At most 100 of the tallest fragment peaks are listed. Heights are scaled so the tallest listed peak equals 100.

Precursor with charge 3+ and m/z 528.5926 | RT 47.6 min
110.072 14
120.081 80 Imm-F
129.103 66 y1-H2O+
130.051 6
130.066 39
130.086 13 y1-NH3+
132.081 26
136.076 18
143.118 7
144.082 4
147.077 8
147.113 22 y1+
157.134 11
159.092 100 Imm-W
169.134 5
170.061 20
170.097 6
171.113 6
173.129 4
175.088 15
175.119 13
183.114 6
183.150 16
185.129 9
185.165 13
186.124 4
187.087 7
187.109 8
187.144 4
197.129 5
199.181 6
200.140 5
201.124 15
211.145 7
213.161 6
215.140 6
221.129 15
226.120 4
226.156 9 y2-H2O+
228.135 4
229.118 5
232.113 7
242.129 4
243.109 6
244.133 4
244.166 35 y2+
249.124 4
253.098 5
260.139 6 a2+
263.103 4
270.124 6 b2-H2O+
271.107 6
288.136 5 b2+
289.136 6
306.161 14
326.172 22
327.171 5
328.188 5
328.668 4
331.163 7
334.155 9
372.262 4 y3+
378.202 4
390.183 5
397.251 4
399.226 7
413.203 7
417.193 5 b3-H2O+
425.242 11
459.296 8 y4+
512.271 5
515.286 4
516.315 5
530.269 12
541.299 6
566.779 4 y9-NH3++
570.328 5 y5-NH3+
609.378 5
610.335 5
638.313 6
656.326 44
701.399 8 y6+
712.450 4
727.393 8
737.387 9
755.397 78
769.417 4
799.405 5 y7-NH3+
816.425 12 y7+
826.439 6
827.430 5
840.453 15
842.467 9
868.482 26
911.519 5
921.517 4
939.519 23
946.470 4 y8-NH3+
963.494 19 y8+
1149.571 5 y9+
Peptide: WTFWFDNQSKPK
Confidence: very high
Molecular formula: C77H102N18O19; Calculated monoisotopic mass: 1582.7569 Da; Bond coverage: 9 of 11; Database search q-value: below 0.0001

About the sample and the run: Protease used: trypsin. Frag. method: HCD.